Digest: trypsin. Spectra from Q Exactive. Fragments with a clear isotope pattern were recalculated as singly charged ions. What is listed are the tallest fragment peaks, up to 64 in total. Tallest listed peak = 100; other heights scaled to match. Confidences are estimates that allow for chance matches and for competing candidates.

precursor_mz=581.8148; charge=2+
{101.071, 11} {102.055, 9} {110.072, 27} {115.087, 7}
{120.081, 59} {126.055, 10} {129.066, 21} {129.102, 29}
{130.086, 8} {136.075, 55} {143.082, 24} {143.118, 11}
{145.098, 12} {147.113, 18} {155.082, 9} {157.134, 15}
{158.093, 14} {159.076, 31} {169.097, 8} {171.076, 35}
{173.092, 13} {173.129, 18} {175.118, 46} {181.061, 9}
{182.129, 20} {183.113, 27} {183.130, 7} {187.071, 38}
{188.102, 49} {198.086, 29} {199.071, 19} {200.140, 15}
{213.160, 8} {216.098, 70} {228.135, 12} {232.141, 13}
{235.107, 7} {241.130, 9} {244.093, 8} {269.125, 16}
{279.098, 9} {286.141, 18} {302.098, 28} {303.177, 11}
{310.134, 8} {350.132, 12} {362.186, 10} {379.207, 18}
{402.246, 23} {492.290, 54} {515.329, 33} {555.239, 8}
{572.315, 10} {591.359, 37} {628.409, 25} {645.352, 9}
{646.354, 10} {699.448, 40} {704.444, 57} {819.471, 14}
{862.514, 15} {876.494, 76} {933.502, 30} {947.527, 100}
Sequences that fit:
- NTAGDLVLFGR (confident)
Modified residues: none
Formula: C51H83N15O16
Precursor error: +0.7 ppm
Measured neutral mass: 1161.615 Da
Order not fixed by the main ion series: N1-T2
Peak assignments: y1 (175.118), y2 (232.141), y3 (379.207), y4 (492.290), y5 (591.359), y6 (704.444), y7 (819.471), y8 (876.494), y9 (947.527), b2 (216.098), y1-NH3 (158.093), b2-H2O (198.086), b2-NH3 (199.071), b3-H2O (269.125), b6-NH3 (555.239), a2 (188.102), int AG-CO (101.071), int AG (129.066), int TA-CO (145.098), int TA-H2O (155.082), int TA (173.092), int LV (213.160), int AGD (244.093), int GDL (286.141), Imm-F (120.081)